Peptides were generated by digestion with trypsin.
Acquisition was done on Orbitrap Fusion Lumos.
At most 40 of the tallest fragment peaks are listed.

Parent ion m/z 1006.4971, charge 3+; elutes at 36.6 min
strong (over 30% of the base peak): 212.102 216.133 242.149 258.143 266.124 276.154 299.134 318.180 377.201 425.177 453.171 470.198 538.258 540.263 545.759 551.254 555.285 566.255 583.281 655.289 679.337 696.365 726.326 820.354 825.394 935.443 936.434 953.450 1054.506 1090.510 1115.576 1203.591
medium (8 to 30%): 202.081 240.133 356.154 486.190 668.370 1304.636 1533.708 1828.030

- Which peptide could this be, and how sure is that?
  SKPNSGNLIGFLQQNDTLHQVADYTEK
Chance of being right: 99%
Not ruled out: none found

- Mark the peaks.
  276.154: y2, 377.201: y3, 540.263: y4, 655.289: y5, 726.326: y6, 825.394: y7, 953.450: y8, 1090.510: y9, 545.759: y9++, 1203.591: y10, 1304.636: y11, 1533.708: y13, 216.133: b2, 1115.576: b11, 258.143: y2-H2O, 935.443: y8-H2O, 202.081: internal-NS, 212.102: internal-PN, 242.149: internal-LQ, 266.124: internal-HQ, 299.134: internal-PNS, 318.180: internal-IGF, 356.154: internal-PNSG, 470.198: internal-PNSGN, 486.190: internal-QQND, 583.281: internal-PNSGNL